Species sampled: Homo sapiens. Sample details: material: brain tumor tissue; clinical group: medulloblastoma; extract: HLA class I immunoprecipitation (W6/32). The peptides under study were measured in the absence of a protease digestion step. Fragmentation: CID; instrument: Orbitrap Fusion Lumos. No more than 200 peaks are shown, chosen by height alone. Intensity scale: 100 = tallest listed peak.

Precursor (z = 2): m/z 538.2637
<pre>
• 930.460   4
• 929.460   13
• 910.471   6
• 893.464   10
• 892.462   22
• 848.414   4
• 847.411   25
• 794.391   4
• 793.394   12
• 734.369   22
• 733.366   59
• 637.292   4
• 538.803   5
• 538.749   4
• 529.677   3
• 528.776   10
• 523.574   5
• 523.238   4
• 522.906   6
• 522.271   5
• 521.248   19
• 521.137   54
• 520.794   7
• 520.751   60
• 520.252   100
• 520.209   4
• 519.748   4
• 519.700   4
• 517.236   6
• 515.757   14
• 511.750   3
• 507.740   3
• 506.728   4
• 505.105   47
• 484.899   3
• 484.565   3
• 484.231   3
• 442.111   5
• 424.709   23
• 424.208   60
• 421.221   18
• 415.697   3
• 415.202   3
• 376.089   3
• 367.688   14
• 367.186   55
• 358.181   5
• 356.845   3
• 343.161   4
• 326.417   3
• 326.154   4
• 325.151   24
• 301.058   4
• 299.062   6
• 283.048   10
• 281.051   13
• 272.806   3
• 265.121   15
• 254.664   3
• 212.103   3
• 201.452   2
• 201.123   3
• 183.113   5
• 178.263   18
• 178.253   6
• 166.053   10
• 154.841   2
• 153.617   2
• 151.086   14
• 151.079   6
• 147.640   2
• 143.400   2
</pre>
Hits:
1. EVNPNTRVM(ox) [secure]
PTMs: oxidation on M9
Mass error: +0.0 ppm
Cleavages seen: 6 of 8
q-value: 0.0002
Neutral mass: 1074.513 Da
Explained peaks: 166.053 = y1; 265.121 = y2; 421.221 = y3; 522.271 = y4; 733.366 = y6; 367.186 = y6^2+; 847.411 = y7; 424.208 = y7^2+; 343.161 = b3; 910.471 = b8; 358.181 = y6-18^2+; 415.202 = y7-18^2+; 415.697 = y7-17^2+; 929.460 = y8-17; 325.151 = b3-18; 637.292 = b6-18; 793.394 = b7-18; 892.462 = b8-18; 201.123 = a2; 212.103 = internal-NP; 326.154 = b3-18 13C; 367.688 = y6^2+ 13C; 424.709 = y7^2+ 13C; 734.369 = y6 13C; 794.391 = b7-18 13C; 848.414 = y7 13C; 893.464 = b8-18 13C; 930.460 = y8-17 13C